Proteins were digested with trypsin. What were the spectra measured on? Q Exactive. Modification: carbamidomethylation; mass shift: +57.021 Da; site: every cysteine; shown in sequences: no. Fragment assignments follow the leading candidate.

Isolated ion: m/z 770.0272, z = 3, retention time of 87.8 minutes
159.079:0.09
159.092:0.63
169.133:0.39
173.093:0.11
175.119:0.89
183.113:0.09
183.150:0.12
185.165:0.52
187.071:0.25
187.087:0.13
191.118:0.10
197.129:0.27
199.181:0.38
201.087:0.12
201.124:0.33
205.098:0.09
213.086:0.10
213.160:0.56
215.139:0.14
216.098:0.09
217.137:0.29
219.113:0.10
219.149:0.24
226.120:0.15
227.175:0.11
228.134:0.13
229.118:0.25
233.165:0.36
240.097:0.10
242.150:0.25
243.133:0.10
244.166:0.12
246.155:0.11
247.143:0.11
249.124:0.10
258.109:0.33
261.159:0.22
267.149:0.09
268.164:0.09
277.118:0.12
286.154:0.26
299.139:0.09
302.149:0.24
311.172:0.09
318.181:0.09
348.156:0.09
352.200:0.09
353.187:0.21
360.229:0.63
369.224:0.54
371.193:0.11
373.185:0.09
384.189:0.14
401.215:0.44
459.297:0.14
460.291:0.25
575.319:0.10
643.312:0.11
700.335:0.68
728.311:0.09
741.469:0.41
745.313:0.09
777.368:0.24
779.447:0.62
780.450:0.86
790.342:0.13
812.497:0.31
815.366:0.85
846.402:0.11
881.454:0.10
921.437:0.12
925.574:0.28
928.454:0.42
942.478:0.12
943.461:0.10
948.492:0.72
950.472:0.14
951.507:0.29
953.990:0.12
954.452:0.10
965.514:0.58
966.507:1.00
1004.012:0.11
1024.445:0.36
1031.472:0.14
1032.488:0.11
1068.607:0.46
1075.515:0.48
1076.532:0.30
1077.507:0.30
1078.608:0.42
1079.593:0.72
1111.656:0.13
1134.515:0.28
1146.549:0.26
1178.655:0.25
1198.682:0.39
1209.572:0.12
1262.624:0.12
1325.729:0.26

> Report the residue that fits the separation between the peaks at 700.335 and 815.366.
The spacing of 115.031 matches aspartate (D), whose residue mass is 115.027.

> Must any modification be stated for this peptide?
The answer is no.

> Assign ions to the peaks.
y1+ at 175.119, y3+ at 401.215, y5+ at 643.312, y6+ at 700.335, y7+ at 815.366, y8+ at 928.454, y9+ at 1075.515, y10+ at 1146.549, y18++ at 1024.445, b2+ at 261.159, b7+ at 790.342, b9+ at 1031.472, y2-H2O+ at 286.154, y3-NH3+ at 384.189, a2+ at 233.165

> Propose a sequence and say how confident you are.
FLNEDNGLQMAFLDGNQPER
Estimated confidence: confident

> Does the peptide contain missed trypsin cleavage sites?
There are none.

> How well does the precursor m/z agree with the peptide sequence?
Calculated m/z: 770.0269; error: +0.3 ppm.

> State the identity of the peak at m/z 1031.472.
mz=1031.472; ion=b9+; description=the first 9 residues (FLNEDNGLQ), charge 1+